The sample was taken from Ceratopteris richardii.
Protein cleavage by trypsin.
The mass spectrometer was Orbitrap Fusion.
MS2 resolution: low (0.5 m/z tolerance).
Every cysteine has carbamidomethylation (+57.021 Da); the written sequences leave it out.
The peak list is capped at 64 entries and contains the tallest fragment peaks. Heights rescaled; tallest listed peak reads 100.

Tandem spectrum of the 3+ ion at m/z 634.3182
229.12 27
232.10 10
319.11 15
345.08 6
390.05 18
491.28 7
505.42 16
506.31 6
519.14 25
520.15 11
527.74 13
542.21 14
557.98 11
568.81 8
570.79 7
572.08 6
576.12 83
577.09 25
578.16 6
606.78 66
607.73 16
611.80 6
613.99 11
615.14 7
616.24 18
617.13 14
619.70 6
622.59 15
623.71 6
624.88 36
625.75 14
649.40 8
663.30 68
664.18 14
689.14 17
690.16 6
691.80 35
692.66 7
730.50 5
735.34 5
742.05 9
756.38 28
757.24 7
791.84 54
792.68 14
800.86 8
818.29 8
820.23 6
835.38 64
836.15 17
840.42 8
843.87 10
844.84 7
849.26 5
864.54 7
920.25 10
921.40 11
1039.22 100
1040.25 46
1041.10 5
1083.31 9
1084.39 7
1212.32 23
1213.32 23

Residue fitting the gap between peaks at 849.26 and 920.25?
The residue matching the gap of 70.99 is alanine (A), residue mass 71.04.

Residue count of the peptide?
18 residues.

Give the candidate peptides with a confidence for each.
DVAEAHILAYEIGEASGR 99%

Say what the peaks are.
y2 232.10 | y3 319.11 | y7 2+ 345.08 | y4 390.05 | y9 2+ 491.28 | y5 519.14 | y5 isotope 520.15 | b10 2+ 542.21 | y6 576.12 | y6 isotope 577.09 | b11 2+ 606.78 | b12 2+ 663.30 | y7 689.14 | y7 isotope 690.16 | b13 2+ 691.80 | b14 2+ 756.38 | b15 2+ 791.84 | y8 818.29 | b16 2+ 835.38 | y16 2+ 843.87 | b8 849.26 | b9 920.25 | b10 1083.31 | b10 isotope 1084.39 | b11 1212.32